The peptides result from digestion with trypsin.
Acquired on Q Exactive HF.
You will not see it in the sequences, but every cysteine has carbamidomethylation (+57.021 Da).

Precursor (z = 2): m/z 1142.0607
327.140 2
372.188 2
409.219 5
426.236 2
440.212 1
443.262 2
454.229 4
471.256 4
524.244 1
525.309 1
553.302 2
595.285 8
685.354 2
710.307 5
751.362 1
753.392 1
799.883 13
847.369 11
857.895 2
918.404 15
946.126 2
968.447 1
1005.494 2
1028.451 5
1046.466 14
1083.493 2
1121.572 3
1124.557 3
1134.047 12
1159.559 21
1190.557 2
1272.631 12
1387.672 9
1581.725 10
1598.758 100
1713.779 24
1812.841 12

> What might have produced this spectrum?
1. SLGNVVDPNDILQAHDADSFR - near certain

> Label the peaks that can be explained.
372.188 = b4 | 409.219 = y3 | 440.212 = int PNDI | 443.262 = a5 | 454.229 = b5-17 | 471.256 = b5 | 524.244 = y4 | 553.302 = b6-17 | 595.285 = y5 | 685.354 = b7 | 710.307 = y6 | 751.362 = y13(2+) | 799.883 = y14(2+) | 847.369 = y7 | 918.404 = y8 | 1028.451 = y9-18 | 1046.466 = y9 | 1124.557 = b11 | 1159.559 = y10 | 1272.631 = y11 | 1387.672 = y12 | 1581.725 = y14-17 | 1598.758 = y14 | 1713.779 = y15 | 1812.841 = y16

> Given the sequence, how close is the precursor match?
We calculate m/z 1142.0536, so the error is +6.2 ppm.

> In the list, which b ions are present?
b4, b5, b7 and b11.

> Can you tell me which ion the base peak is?
m/z 1598.758 is y14: the last 14 residues (PNDILQAHDADSFR), charge 1+.

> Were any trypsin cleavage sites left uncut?
Missed sites: 0.